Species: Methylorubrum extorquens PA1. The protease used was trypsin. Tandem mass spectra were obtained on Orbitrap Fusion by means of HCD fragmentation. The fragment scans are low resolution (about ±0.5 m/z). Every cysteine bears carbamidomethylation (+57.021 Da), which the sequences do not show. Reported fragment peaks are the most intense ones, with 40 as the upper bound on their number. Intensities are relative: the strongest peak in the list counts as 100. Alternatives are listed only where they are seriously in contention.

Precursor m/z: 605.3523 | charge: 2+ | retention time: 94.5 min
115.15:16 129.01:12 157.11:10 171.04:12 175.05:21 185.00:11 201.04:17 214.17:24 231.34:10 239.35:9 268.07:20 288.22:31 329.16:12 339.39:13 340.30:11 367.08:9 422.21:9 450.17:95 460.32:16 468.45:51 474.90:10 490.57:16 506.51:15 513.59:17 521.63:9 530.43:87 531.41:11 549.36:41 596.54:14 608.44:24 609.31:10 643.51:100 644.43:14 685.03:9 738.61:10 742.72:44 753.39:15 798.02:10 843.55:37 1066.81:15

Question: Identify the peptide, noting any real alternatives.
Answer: [-17.0265]-QAALTVLGNAIR
Confidence in the match: secure, 99%

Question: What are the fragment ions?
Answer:
y1-H2O 157.11
y1 175.05
y2 288.22
a4 339.39
b4 367.08
b5-H2O 450.17
b5 468.45
y5 530.43
y5 isotope 531.41
b6-H2O 549.36
parent-H2O++ 596.54
y6 643.51
y6 isotope 644.43
y7 742.72
y8 843.55